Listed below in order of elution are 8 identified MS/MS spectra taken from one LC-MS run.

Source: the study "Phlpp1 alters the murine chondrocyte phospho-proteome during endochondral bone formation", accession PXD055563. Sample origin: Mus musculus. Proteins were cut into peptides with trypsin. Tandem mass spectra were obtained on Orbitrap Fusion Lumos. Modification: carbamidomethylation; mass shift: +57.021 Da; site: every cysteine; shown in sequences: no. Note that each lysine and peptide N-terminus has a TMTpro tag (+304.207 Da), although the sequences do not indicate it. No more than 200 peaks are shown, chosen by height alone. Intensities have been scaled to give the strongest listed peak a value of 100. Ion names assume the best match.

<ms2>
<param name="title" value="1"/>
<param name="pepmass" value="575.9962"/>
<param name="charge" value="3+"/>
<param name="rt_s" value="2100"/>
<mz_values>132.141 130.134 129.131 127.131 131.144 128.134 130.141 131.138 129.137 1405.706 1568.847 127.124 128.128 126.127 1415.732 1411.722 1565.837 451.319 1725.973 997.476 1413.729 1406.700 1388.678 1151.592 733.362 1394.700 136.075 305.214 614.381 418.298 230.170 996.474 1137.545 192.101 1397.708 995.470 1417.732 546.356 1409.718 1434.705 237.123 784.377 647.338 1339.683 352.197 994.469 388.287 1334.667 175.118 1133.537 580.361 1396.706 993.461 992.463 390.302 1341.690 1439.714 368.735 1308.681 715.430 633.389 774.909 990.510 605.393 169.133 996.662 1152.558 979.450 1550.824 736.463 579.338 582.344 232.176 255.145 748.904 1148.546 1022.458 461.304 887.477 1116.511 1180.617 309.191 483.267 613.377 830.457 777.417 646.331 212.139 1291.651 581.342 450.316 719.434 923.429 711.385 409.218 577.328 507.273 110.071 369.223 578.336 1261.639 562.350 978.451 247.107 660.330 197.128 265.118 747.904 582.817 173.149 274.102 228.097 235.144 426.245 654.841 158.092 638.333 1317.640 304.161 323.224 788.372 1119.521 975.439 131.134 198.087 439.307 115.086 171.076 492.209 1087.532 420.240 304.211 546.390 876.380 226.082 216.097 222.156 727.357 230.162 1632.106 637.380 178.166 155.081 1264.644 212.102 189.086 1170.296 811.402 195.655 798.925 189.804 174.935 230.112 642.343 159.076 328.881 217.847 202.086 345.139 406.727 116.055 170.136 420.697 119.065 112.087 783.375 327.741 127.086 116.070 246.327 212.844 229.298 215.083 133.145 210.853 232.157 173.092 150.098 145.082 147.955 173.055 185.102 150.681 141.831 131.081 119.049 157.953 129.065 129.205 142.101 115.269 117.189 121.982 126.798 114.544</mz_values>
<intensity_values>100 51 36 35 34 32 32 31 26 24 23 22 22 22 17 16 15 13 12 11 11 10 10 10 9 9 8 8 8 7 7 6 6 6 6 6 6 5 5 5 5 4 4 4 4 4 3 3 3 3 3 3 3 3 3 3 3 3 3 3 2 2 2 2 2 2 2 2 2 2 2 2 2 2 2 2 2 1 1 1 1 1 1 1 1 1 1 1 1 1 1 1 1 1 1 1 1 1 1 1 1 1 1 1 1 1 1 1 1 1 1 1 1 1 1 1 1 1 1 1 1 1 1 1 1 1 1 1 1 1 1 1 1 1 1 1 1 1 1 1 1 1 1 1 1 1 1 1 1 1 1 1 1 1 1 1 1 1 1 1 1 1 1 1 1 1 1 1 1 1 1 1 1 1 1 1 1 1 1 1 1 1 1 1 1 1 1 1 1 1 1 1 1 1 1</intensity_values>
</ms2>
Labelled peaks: 451.319 is y1 | 580.361 is y2 | 736.463 is y3 | 368.735 is y3^2+ | 426.245 is y4^2+ | 483.267 is y5^2+ | 1180.617 is y7 | 1308.681 is y8 | 654.841 is y8^2+ | 418.298 is b1 | 546.356 is b2 | 633.389 is b3 | 990.510 is b6 | 638.333 is b8^2+ | 562.350 is y2-H2O | 719.434 is y3-NH3 | 1291.651 is y8-NH3 | 646.331 is y8-NH3^2+ | 390.302 is a1 | 605.393 is a3 | 1725.973 is p | 112.087 is immonium R-NH3 | 305.214 is whole tag | 126.127 is reporter ion | 127.124 is reporter ion | 127.131 is reporter ion | 128.128 is reporter ion | 128.134 is reporter ion | 129.131 is reporter ion | 129.137 is reporter ion | 130.134 is reporter ion | 130.141 is reporter ion | 131.134 is reporter ion | 131.138 is reporter ion | 131.144 is reporter ion | 132.141 is reporter ion | 133.145 is reporter ion
Interpretation: IQSQNDREK [90%]
Intensity explained: 57%
Protein's organism: Mus musculus
Probably mixed in: DSYGGPPR, charge 2, m/z 576.80; its peaks: 175.118 is y1 | 369.223 is y3 | 507.273 is b2 | 727.357 is b4 | 733.362 is y7 | 784.377 is b5

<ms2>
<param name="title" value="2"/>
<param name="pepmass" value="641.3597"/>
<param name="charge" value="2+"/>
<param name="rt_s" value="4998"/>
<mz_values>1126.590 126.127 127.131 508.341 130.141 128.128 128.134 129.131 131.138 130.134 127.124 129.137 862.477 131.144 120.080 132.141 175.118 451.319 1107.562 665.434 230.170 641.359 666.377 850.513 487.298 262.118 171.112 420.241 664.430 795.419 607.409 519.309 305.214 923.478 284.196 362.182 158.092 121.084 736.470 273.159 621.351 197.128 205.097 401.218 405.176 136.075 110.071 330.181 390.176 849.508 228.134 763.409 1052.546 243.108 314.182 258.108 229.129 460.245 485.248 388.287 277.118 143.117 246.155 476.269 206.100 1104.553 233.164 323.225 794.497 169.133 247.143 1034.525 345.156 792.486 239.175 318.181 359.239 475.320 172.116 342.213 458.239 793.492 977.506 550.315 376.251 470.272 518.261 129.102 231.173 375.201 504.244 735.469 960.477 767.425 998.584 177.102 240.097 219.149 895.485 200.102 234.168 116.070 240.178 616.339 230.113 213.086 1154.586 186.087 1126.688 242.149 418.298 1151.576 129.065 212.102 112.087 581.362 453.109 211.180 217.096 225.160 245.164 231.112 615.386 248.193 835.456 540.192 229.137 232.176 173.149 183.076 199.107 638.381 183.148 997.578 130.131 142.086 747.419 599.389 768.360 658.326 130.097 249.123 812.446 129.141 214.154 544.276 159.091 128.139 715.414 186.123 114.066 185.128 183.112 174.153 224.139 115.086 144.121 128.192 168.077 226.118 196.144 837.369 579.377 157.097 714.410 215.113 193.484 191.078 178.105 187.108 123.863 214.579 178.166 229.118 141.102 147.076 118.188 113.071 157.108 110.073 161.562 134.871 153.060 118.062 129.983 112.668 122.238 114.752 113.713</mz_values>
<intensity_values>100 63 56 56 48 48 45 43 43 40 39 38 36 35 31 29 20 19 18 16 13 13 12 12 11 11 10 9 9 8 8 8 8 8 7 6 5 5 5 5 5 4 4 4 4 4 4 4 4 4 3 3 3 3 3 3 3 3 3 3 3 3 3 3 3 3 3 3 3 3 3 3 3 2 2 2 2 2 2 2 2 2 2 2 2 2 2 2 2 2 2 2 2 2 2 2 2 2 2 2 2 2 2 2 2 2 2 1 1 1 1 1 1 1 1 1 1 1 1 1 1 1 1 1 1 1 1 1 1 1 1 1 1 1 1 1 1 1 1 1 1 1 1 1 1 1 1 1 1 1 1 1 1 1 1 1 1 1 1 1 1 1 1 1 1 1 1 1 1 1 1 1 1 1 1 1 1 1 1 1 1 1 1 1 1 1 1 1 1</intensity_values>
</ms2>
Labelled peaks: 175.118 is y1 | 246.155 is y2 | 359.239 is y3 | 487.298 is y4 | 616.339 is y5 | 763.409 is y6 | 862.477 is y7 | 420.241 is b1 | 519.309 is b2 | 666.377 is b3 | 795.419 is b4 | 923.478 is b5 | 157.108 is y1-H2O | 158.092 is y1-NH3 | 229.129 is y2-NH3 | 342.213 is y3-NH3 | 470.272 is y4-NH3 | 638.381 is a3 | 767.425 is a4 | 895.485 is a5 | 641.359 is p^2+ | 405.176 is internal FEQ | 504.244 is internal VFEQ | 518.261 is internal FEQL | 112.087 is immonium R-NH3 | 120.080 is immonium F | 305.214 is whole tag | 126.127 is reporter ion | 127.124 is reporter ion | 127.131 is reporter ion | 128.128 is reporter ion | 128.134 is reporter ion | 128.139 is reporter ion | 129.131 is reporter ion | 129.137 is reporter ion | 129.141 is reporter ion | 130.131 is reporter ion | 130.134 is reporter ion | 130.141 is reporter ion | 131.138 is reporter ion | 131.144 is reporter ion | 132.141 is reporter ion | 121.084 is immonium F M+1
Interpretation: DVFEQLAR [99%]
Intensity explained: 59%
Protein's organism: Mus musculus

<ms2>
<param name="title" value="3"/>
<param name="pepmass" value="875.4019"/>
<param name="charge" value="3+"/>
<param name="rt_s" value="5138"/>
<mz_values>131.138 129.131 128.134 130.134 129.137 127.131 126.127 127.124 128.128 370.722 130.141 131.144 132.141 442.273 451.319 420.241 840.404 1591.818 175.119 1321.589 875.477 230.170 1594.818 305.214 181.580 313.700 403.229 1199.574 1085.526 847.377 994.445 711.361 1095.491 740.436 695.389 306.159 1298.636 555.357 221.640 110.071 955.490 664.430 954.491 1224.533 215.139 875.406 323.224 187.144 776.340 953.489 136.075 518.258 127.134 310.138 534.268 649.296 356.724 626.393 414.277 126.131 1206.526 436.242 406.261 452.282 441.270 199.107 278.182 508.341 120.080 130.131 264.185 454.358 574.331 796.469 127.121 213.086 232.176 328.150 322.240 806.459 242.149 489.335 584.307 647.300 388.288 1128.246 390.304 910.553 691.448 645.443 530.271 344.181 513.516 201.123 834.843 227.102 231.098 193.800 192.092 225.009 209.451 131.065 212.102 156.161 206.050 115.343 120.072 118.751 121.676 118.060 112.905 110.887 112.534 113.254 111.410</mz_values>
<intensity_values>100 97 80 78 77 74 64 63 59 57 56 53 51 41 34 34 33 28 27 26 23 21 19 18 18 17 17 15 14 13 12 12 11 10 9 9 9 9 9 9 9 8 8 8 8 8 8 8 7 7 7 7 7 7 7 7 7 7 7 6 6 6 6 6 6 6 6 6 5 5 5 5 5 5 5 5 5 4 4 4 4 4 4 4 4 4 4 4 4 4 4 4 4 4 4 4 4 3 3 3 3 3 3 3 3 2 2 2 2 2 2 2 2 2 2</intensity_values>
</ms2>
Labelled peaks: 175.119 is y1 | 403.229 is y3 | 518.258 is y4 | 647.300 is y5 | 776.340 is y6 | 847.377 is y7 | 994.445 is y8 | 1095.491 is y9 | 1224.533 is y10 | 1321.589 is y11 | 442.273 is b1 | 221.640 is b1^2+ | 555.357 is b2 | 278.182 is b2^2+ | 626.393 is b3 | 313.700 is b3^2+ | 740.436 is b4 | 370.722 is b4^2+ | 436.242 is b5^2+ | 530.271 is b7^2+ | 1206.526 is y10-H2O | 414.277 is a1 | 875.406 is p^3+ | 310.138 is internal PET-H2O | 328.150 is internal PET | 110.071 is immonium H | 120.080 is immonium F | 305.214 is whole tag | 126.127 is reporter ion | 126.131 is reporter ion | 127.121 is reporter ion | 127.124 is reporter ion | 127.131 is reporter ion | 127.134 is reporter ion | 128.128 is reporter ion | 128.134 is reporter ion | 129.131 is reporter ion | 129.137 is reporter ion | 130.131 is reporter ion | 130.134 is reporter ion | 130.141 is reporter ion | 131.138 is reporter ion | 131.144 is reporter ion | 132.141 is reporter ion
Interpretation: HLANMMGEDPETFAEEDIDR [99%]
Intensity explained: 70%
Protein's organism: Mus musculus
Probably mixed in: DYQELMNVK, charge 2, m/z 874.48; its peaks: 451.319 is y1 | 664.430 is y3 | 711.361 is b3 | 840.404 is b4 | 953.489 is b5

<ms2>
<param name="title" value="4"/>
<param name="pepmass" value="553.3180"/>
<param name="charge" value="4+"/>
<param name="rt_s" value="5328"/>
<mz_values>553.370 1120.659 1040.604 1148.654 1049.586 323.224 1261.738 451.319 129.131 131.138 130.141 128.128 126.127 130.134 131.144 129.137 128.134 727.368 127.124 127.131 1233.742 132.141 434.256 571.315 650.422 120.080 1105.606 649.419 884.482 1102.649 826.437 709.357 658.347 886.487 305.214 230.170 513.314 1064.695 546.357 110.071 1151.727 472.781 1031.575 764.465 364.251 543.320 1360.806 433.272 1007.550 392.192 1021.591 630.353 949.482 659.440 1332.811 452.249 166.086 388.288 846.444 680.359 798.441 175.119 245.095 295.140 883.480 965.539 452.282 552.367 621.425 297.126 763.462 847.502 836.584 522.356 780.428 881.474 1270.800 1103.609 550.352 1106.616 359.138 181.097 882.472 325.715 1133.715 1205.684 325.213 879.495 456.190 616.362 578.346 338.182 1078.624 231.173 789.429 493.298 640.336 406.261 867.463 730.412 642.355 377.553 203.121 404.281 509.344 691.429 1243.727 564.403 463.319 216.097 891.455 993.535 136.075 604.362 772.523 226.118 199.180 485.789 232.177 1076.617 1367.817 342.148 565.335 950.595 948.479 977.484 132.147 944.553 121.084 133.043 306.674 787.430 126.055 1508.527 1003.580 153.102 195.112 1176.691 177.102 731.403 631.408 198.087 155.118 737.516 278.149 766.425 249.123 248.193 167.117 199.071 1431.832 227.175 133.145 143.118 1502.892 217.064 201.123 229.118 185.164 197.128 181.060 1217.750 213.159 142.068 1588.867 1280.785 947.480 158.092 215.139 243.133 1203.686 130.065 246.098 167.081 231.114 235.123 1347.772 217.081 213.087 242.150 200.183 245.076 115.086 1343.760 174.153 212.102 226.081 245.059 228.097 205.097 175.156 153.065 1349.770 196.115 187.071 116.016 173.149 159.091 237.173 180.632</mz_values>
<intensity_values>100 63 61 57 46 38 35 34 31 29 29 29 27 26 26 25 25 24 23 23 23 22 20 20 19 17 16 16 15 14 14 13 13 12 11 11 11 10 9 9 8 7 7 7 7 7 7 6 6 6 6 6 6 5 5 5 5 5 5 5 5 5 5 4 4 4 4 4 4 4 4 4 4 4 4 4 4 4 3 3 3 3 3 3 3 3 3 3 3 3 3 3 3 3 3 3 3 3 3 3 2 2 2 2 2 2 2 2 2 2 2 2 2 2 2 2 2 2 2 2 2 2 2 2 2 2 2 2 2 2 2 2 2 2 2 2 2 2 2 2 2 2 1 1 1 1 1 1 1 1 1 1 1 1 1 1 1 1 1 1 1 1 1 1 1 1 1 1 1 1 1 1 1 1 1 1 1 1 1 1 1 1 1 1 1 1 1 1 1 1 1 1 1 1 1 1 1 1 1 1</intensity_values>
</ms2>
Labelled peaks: 451.319 is y1 | 522.356 is y2 | 766.425 is y4 | 433.272 is b1 | 546.357 is b2 | 659.440 is b3 | 772.523 is b4 | 1203.686 is b8 | 305.214 is whole tag | 126.127 is reporter ion | 127.124 is reporter ion | 127.131 is reporter ion | 128.128 is reporter ion | 128.134 is reporter ion | 129.131 is reporter ion | 129.137 is reporter ion | 130.134 is reporter ion | 130.141 is reporter ion | 131.138 is reporter ion | 131.144 is reporter ion | 132.141 is reporter ion | 132.147 is reporter ion | 133.145 is reporter ion
Interpretation: QLLLESQSQLDEAK [90%]
Intensity explained: 27%
Protein's organism: Mus musculus

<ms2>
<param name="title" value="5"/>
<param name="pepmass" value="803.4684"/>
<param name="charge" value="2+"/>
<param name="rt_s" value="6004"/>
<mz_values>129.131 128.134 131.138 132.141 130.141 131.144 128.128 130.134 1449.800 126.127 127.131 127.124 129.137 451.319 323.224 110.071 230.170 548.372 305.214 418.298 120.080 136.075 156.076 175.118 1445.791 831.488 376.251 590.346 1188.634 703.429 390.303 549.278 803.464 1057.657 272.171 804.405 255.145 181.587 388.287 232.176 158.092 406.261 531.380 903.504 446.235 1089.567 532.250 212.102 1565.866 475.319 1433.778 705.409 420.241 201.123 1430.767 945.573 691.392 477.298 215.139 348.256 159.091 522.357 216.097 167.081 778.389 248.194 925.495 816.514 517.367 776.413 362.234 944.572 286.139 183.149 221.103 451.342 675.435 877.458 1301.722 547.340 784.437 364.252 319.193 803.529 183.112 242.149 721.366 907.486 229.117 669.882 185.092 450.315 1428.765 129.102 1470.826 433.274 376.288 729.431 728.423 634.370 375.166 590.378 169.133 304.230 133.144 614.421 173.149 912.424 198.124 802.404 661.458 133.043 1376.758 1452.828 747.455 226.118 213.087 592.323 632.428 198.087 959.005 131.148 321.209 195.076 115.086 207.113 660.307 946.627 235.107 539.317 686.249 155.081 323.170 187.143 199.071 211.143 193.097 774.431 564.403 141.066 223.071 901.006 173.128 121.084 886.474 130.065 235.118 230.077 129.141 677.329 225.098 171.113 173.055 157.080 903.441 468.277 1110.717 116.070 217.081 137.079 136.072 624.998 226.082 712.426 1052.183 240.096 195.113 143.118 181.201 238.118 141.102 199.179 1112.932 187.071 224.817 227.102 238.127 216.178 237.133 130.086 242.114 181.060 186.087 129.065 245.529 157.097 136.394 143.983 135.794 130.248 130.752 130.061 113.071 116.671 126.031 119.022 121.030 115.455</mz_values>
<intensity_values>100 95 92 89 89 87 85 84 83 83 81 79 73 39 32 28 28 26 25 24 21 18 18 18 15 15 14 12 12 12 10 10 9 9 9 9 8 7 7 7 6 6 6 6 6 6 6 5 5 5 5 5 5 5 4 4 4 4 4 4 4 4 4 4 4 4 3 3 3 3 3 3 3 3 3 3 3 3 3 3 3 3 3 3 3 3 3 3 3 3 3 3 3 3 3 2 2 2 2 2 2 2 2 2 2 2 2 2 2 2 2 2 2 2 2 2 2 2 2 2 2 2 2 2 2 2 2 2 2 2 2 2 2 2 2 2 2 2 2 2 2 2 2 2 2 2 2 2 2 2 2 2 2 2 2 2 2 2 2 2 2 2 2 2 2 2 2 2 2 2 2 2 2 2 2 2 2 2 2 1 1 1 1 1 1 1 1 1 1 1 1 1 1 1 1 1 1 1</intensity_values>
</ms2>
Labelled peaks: 175.118 is y1 | 549.278 is y5 | 677.329 is y6 | 903.504 is y8 | 1089.567 is y10 | 1188.634 is y11 | 418.298 is b1 | 517.367 is b2 | 703.429 is b4 | 816.514 is b5 | 1057.657 is b7 | 158.092 is y1-NH3 | 532.250 is y5-NH3 | 660.307 is y6-NH3 | 886.474 is y8-NH3 | 390.303 is a1 | 675.435 is a4 | 803.464 is p^2+ | 136.075 is immonium Y | 305.214 is whole tag | 126.127 is reporter ion | 127.124 is reporter ion | 127.131 is reporter ion | 128.128 is reporter ion | 128.134 is reporter ion | 129.131 is reporter ion | 129.137 is reporter ion | 129.141 is reporter ion | 130.134 is reporter ion | 130.141 is reporter ion | 131.138 is reporter ion | 131.144 is reporter ion | 131.148 is reporter ion | 132.141 is reporter ion | 133.144 is reporter ion | 137.079 is immonium Y M+1
Interpretation: IVGELLQPGGYR [98%]
Intensity explained: 63%
Protein's organism: Mus musculus

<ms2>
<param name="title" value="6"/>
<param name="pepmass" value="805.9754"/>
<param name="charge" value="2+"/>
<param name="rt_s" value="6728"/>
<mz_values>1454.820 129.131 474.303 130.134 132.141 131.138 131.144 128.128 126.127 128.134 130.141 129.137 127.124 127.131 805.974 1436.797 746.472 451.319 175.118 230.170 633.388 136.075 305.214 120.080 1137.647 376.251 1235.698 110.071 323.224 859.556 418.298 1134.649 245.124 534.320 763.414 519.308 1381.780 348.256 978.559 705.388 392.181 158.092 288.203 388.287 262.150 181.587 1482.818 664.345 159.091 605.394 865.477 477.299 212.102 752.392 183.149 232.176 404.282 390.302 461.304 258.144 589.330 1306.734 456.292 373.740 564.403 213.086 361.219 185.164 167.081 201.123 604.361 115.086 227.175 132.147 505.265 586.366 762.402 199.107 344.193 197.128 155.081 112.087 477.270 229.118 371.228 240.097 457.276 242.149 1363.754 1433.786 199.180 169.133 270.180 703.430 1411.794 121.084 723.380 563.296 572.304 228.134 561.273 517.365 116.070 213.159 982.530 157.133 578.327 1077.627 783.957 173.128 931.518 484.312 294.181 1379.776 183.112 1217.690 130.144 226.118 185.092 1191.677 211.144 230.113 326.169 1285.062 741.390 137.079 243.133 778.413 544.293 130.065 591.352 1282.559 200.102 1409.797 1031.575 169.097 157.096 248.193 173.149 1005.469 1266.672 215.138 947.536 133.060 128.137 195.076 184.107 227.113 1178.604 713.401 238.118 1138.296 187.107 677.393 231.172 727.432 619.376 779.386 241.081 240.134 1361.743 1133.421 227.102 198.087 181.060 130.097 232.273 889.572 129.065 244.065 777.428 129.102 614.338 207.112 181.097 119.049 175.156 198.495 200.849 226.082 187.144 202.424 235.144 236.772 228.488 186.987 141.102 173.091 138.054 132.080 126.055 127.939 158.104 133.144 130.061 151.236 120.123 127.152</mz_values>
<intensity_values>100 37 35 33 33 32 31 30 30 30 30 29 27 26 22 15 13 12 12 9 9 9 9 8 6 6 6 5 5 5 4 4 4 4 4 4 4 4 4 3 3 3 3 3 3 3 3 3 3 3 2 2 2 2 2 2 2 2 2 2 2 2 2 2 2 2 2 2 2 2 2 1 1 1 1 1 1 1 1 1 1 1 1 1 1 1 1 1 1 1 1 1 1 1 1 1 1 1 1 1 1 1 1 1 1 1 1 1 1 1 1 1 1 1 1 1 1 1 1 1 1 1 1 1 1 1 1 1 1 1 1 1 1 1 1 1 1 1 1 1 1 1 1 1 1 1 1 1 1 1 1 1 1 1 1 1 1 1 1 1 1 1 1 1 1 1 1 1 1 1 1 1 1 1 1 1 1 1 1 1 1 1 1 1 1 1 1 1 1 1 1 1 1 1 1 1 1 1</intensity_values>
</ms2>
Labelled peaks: 175.118 is y1 | 262.150 is y2 | 361.219 is y3 | 474.303 is y4 | 589.330 is y5 | 752.392 is y6 | 865.477 is y7 | 978.559 is y8 | 1077.627 is y9 | 1134.649 is y10 | 1235.698 is y11 | 376.251 is b1 | 477.299 is b2 | 534.320 is b3 | 633.388 is b4 | 746.472 is b5 | 859.556 is b6 | 1137.647 is b8 | 158.092 is y1-NH3 | 245.124 is y2-NH3 | 344.193 is y3-NH3 | 456.292 is y4-H2O | 457.276 is y4-NH3 | 572.304 is y5-NH3 | 1217.690 is y11-H2O | 348.256 is a1 | 605.394 is a4 | 805.974 is p^2+ | 240.134 is internal TGV-H2O | 258.144 is internal TGV | 270.180 is internal GVL | 371.228 is internal TGVL | 392.181 is internal LYD | 505.265 is internal LLYD | 112.087 is immonium R-NH3 | 136.075 is immonium Y | 305.214 is whole tag | 126.127 is reporter ion | 127.124 is reporter ion | 127.131 is reporter ion | 128.128 is reporter ion | 128.134 is reporter ion | 128.137 is reporter ion | 129.131 is reporter ion | 129.137 is reporter ion | 130.134 is reporter ion | 130.141 is reporter ion | 130.144 is reporter ion | 131.138 is reporter ion | 131.144 is reporter ion | 132.141 is reporter ion | 132.147 is reporter ion | 133.144 is reporter ion | 137.079 is immonium Y M+1
Interpretation: ATGVLLYDLVSR [99%]
Intensity explained: 65%
Protein's organism: Mus musculus

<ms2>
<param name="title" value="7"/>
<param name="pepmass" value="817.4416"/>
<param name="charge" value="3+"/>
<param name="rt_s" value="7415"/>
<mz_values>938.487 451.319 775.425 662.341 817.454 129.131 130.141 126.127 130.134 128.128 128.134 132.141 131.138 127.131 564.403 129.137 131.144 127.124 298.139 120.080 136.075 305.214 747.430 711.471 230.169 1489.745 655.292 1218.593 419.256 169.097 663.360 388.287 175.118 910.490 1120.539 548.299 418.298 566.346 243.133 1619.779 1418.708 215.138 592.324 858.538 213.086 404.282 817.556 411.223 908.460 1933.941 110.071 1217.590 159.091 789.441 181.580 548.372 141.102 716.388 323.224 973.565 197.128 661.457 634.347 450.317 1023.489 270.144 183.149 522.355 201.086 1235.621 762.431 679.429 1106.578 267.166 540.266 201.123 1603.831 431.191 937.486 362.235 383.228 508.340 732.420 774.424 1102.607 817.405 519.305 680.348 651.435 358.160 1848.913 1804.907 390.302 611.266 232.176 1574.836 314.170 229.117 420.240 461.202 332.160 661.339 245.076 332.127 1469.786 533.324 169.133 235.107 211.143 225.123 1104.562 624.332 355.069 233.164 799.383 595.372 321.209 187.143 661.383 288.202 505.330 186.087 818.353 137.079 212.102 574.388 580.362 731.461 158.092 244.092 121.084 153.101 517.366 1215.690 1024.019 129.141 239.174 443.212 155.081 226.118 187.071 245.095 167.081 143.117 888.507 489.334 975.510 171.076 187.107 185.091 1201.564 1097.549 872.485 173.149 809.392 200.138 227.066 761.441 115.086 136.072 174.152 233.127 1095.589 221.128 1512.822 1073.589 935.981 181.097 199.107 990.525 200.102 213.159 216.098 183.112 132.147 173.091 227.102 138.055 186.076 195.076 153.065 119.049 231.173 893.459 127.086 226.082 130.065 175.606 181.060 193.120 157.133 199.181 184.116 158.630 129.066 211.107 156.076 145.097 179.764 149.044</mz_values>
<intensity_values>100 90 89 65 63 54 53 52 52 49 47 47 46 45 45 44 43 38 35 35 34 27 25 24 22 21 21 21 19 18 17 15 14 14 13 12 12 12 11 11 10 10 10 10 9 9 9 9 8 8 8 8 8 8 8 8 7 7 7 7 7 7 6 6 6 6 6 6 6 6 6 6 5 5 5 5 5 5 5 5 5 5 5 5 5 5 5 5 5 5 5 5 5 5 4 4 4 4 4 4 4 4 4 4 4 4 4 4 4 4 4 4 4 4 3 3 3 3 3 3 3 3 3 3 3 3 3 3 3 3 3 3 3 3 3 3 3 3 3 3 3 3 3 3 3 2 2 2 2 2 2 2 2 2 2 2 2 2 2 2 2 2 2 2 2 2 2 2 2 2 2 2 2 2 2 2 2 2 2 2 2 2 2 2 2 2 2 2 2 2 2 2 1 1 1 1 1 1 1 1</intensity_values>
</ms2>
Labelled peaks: 451.319 is y1 | 564.403 is y2 | 711.471 is y3 | 858.538 is y4 | 973.565 is y5 | 1102.607 is y6 | 1215.690 is y7 | 1512.822 is y10 | 362.235 is b1 | 419.256 is b2 | 548.299 is b3 | 662.341 is b4 | 775.425 is b5 | 938.487 is b6 | 1106.578 is b8 | 1235.621 is b9 | 1218.593 is b9-NH3 | 634.347 is a4 | 747.430 is a5 | 910.490 is a6 | 141.102 is internal PA-CO | 169.097 is internal PA | 173.091 is internal AE-CO | 187.071 is internal GE | 201.086 is internal AE | 215.138 is internal EL-CO | 216.098 is internal EN-CO | 225.123 is internal EL-H2O | 226.082 is internal EN-H2O | 227.066 is internal ED-H2O | 243.133 is internal EL | 244.092 is internal EN | 245.076 is internal ED | 298.139 is internal PAE | 314.170 is internal AEL | 332.160 is internal YPA | 358.160 is internal LED | 411.223 is internal PAEL | 443.212 is internal AELE | 461.202 is internal YPAE | 540.266 is internal PAELE | 655.292 is internal PAELED | 120.080 is immonium F | 136.075 is immonium Y | 305.214 is whole tag | 126.127 is reporter ion | 127.124 is reporter ion | 127.131 is reporter ion | 128.128 is reporter ion | 128.134 is reporter ion | 129.131 is reporter ion | 129.137 is reporter ion | 129.141 is reporter ion | 130.134 is reporter ion | 130.141 is reporter ion | 131.138 is reporter ion | 131.144 is reporter ion | 132.141 is reporter ion | 132.147 is reporter ion | 121.084 is immonium F M+1 | 137.079 is immonium Y M+1
Interpretation: GGENIYPAELEDFFLK [99%]
Intensity explained: 67%
Protein's organism: Mus musculus

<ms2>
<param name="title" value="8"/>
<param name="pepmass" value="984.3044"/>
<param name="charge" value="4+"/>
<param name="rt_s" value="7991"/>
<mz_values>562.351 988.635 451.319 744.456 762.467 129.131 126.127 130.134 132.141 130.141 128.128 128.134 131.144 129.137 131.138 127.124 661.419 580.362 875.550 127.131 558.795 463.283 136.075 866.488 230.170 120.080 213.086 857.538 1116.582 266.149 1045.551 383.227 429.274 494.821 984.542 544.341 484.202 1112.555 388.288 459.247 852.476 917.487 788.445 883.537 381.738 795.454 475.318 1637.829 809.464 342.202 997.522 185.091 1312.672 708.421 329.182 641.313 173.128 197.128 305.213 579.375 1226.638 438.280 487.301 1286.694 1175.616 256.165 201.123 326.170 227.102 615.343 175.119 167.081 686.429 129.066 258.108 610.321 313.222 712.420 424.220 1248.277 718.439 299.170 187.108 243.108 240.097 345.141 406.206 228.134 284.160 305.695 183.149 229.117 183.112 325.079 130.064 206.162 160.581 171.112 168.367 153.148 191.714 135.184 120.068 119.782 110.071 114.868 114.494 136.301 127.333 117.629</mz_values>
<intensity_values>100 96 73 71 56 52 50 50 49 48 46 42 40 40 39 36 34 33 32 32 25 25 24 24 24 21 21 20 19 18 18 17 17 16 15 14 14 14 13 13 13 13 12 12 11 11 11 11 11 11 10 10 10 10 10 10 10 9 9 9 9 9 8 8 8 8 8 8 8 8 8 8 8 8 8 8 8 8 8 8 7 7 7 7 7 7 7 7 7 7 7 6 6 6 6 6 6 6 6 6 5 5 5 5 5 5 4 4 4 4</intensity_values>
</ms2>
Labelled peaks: 451.319 is y1 | 580.362 is y2 | 708.421 is y3 | 809.464 is y4 | 866.488 is y5 | 997.522 is y6 | 1112.555 is y7 | 1312.672 is y9 | 1637.829 is y12 | 463.283 is b2 | 562.351 is b3 | 661.419 is b4 | 762.467 is b5 | 875.550 is b6 | 988.635 is b7 | 544.341 is b3-H2O | 744.456 is b5-H2O | 857.538 is b6-H2O | 167.081 is internal PS-H2O | 171.112 is internal AV | 173.128 is internal VT-CO | 183.112 is internal VT-H2O | 185.091 is internal PS | 187.108 is internal SV | 197.128 is internal VP | 201.123 is internal VT | 213.086 is internal PD | 229.117 is internal VE | 240.097 is internal QE-H2O | 258.108 is internal QE | 266.149 is internal PSV-H2O | 284.160 is internal PSV | 326.170 is internal PDL | 329.182 is internal SQI | 342.202 is internal IVE | 383.227 is internal PSVV | 641.313 is internal PDLSLD | 305.213 is whole tag | 126.127 is reporter ion | 127.124 is reporter ion | 127.131 is reporter ion | 128.128 is reporter ion | 128.134 is reporter ion | 129.131 is reporter ion | 129.137 is reporter ion | 130.134 is reporter ion | 130.141 is reporter ion | 131.138 is reporter ion | 131.144 is reporter ion | 132.141 is reporter ion
Interpretation: SAVVTIIPSVVSASQIVELVPDLSLDMGTQEK [90%]
Intensity explained: 70%
Protein's organism: Mus musculus